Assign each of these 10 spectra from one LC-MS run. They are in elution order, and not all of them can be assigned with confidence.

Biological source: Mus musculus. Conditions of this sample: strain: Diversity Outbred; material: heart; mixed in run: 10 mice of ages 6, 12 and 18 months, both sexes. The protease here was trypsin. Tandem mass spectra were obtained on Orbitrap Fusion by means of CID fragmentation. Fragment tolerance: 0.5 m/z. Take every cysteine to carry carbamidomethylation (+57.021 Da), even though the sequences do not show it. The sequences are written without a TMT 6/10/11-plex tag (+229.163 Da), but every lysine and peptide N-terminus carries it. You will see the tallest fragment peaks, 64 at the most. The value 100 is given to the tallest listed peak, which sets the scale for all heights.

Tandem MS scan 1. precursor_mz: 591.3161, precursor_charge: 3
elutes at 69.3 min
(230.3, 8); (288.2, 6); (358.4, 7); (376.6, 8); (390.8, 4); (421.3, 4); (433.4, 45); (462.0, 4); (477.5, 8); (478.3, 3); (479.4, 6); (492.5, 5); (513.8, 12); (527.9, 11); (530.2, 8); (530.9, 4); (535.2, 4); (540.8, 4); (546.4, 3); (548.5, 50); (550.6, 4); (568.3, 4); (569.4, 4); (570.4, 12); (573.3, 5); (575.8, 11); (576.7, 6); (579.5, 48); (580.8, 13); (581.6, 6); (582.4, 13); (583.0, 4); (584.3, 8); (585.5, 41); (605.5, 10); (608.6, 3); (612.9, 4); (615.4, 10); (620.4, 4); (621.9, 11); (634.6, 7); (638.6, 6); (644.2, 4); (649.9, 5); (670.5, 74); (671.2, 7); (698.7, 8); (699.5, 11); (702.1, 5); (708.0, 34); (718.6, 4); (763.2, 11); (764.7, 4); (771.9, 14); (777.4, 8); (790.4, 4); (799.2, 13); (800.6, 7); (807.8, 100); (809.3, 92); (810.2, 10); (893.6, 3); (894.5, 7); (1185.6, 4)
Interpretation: no peptide assigned

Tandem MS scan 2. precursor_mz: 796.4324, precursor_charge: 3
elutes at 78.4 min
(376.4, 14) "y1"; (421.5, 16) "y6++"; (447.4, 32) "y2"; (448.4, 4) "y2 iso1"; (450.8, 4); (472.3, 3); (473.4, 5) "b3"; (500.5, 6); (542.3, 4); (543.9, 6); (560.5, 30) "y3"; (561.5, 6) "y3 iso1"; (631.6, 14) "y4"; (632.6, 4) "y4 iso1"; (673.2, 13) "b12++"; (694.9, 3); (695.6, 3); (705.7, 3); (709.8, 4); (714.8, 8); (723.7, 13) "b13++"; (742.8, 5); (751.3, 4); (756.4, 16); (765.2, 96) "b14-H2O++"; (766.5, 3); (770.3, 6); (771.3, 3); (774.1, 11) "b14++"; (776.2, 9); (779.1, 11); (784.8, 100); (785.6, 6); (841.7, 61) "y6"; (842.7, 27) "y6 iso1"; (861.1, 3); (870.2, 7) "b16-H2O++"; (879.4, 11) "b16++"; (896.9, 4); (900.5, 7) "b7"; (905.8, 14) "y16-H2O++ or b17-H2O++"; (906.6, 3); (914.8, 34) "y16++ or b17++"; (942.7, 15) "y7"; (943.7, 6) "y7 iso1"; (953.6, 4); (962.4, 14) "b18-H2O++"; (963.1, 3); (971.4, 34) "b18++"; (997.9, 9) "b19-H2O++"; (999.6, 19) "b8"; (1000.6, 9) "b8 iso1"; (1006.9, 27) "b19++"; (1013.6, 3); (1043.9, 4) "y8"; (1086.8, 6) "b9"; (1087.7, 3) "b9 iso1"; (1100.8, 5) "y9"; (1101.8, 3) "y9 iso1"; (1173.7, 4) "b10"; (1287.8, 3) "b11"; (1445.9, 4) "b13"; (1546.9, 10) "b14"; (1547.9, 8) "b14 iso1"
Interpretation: N(+0.98)GASPNEVSSNGTTPLAIAK
Confidence: 0.80
Other candidates: NGASPN(+0.98)EVSSNGTTPLAIAK, probability 0.10
From protein: Ankyrin-1 (Ank1, Q02357)

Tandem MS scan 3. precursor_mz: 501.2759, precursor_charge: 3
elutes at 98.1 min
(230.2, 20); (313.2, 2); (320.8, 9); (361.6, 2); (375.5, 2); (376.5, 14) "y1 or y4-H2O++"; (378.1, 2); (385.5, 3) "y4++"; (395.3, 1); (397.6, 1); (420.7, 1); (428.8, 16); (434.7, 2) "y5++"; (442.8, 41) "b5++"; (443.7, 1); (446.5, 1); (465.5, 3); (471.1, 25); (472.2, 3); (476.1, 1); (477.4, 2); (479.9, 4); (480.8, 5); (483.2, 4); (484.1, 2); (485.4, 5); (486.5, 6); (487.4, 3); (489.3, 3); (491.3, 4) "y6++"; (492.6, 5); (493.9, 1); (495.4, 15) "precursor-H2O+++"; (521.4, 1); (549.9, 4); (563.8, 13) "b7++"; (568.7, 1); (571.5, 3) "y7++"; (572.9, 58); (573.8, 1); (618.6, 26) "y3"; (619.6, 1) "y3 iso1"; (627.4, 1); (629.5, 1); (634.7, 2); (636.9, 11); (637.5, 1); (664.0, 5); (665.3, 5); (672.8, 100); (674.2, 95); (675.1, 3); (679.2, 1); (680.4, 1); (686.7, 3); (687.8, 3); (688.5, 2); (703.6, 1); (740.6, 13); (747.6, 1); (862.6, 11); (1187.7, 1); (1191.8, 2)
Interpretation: MCLVEIEK with a sodium ion in place of a proton (+21.982 Da); the site is not settled
Confidence: 0.40
Other candidates: none

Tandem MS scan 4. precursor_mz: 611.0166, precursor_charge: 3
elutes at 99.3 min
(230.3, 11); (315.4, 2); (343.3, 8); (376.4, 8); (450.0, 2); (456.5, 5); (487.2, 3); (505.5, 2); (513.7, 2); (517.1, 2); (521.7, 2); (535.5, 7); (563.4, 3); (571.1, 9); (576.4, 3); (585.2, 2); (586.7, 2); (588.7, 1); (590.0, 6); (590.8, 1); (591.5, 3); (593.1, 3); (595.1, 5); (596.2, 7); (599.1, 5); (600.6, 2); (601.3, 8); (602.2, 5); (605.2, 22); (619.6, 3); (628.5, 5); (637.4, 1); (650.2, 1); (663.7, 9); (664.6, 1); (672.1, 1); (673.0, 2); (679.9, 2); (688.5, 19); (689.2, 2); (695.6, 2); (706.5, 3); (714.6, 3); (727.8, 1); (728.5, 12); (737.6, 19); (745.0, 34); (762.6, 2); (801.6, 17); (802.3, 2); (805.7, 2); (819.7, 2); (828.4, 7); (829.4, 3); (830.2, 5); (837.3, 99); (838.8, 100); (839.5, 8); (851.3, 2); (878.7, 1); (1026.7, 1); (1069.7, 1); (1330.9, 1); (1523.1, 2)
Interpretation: unassigned

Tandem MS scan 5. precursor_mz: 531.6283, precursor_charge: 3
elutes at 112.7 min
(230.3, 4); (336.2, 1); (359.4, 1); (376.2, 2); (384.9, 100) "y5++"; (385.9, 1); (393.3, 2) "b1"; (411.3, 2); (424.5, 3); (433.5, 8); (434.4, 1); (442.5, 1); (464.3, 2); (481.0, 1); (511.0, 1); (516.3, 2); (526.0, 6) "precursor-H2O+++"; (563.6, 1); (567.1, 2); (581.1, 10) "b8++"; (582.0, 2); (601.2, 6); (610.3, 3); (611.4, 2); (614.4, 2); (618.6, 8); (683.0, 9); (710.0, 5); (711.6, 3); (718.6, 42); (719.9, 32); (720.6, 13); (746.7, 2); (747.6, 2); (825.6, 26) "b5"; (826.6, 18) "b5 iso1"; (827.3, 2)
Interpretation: YAVFDLAEGK + a sodium ion in place of a proton (+21.982 Da) (site open)
Confidence: 0.90
Other candidates: none
From protein: Myomesin 2 (Myom2, Q14BI5)

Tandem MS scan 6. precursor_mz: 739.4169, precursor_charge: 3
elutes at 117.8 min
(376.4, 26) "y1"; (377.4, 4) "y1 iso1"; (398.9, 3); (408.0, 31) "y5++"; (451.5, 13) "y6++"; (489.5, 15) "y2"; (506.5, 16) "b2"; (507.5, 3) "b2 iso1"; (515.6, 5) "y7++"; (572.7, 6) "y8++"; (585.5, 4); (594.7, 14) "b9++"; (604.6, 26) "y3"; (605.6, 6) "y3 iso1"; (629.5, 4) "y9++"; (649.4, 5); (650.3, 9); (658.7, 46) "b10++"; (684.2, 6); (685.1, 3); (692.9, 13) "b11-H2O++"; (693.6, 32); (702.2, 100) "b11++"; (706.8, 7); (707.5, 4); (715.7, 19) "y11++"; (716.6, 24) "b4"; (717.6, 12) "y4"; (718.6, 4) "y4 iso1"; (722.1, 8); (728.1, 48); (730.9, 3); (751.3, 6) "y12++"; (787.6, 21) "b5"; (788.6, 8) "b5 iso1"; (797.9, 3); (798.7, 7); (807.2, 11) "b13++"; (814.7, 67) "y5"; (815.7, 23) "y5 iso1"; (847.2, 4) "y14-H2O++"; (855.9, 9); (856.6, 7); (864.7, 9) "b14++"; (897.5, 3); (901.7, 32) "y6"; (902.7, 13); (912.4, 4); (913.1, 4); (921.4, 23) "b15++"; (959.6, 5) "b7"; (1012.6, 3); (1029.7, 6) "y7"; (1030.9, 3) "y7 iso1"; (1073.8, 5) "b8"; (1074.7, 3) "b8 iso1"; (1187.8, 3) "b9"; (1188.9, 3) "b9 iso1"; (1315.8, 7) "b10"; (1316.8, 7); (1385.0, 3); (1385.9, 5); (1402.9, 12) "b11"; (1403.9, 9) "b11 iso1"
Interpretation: LYPIAN(+0.98)GNNQSPIDIK
Confidence: 0.99
Other candidates: none
Modified residues: deamidation on N6
From protein: Carbonic anhydrase 1 (Ca1, P13634)

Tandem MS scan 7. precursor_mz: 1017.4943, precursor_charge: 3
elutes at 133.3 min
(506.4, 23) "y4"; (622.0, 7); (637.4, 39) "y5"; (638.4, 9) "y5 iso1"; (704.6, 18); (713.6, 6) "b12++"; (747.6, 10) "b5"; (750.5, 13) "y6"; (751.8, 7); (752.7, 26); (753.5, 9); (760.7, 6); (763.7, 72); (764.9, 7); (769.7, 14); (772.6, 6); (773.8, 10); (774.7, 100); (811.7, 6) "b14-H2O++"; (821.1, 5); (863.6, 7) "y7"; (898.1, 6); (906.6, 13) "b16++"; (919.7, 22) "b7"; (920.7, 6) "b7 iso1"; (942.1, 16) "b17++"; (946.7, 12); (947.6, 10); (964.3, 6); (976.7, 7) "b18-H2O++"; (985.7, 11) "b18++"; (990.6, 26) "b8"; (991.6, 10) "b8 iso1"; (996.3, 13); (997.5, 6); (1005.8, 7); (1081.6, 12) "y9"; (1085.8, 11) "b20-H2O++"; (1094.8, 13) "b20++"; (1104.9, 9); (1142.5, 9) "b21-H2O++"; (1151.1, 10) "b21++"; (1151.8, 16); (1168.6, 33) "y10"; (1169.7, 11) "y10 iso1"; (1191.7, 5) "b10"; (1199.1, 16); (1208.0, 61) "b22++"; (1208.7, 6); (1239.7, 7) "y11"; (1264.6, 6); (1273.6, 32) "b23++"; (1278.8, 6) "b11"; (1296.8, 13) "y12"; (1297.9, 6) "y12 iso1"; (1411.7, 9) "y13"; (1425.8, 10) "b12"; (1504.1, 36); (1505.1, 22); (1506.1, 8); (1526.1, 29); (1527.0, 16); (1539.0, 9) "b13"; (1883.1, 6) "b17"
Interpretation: PYGTVTAANSSFLTDGASAM(+15.99)LIMSEDR
Confidence: 0.99
Other candidates: none
Modified residues: oxidation on M20
From protein: Trifunctional enzyme subunit beta, mitochondrial (Hadhb, Q99JY0)

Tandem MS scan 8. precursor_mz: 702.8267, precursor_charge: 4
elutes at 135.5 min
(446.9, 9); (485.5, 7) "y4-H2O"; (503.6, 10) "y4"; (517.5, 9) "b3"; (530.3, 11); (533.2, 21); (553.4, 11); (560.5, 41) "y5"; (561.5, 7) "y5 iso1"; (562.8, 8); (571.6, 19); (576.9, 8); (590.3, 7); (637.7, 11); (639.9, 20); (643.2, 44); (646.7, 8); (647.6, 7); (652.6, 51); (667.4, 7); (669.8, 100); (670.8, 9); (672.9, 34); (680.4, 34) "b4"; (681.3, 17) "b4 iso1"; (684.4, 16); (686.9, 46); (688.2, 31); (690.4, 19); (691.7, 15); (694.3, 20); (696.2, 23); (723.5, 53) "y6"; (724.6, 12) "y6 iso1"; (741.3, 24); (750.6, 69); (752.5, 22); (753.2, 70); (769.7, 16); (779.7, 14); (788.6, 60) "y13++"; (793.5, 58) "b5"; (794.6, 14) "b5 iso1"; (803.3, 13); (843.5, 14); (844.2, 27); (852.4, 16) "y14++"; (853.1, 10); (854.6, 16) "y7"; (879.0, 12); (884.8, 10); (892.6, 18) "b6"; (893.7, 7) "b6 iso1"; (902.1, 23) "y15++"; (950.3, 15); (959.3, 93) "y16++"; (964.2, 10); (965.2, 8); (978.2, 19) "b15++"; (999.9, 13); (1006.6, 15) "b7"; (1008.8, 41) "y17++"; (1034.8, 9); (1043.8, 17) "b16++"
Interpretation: DGDYIVNVQPIDDGWMYGTVQR with a calcium ion in place of two protons (+37.947 Da) (unlocalised)
Confidence: 0.90
Other candidates: none
From protein: LIM zinc-binding domain-containing Nebulette (Nebl, Q9DC07)

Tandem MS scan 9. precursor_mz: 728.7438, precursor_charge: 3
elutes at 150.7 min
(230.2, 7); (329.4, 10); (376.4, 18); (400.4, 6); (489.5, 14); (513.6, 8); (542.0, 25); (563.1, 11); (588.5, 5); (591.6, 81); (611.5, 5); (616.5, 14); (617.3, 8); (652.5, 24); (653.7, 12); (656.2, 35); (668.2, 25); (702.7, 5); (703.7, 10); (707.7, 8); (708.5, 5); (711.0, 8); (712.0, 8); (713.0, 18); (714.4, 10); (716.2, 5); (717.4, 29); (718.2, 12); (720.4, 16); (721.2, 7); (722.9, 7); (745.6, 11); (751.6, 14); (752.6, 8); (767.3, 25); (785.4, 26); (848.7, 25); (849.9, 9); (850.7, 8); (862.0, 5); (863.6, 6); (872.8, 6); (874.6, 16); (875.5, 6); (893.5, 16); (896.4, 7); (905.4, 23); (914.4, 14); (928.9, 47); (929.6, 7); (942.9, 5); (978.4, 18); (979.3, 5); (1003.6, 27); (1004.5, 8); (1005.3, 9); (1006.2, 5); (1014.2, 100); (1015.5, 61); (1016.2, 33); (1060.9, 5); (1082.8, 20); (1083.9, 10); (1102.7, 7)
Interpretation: none found

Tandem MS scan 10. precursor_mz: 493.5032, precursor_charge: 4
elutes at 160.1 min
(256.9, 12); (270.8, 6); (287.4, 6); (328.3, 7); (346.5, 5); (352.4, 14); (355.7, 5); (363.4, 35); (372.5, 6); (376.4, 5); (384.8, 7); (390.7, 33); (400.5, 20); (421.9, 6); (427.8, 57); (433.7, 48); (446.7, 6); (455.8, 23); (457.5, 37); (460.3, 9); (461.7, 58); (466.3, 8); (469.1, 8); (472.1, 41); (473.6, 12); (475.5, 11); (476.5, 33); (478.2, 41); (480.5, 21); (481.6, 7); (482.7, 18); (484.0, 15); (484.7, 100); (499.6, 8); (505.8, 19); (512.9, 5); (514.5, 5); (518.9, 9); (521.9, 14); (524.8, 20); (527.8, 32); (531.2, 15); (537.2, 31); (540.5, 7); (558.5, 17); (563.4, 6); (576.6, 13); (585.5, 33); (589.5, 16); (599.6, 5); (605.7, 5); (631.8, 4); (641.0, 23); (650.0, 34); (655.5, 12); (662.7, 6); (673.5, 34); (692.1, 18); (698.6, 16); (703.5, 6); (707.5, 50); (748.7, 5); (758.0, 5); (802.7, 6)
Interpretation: no reliable match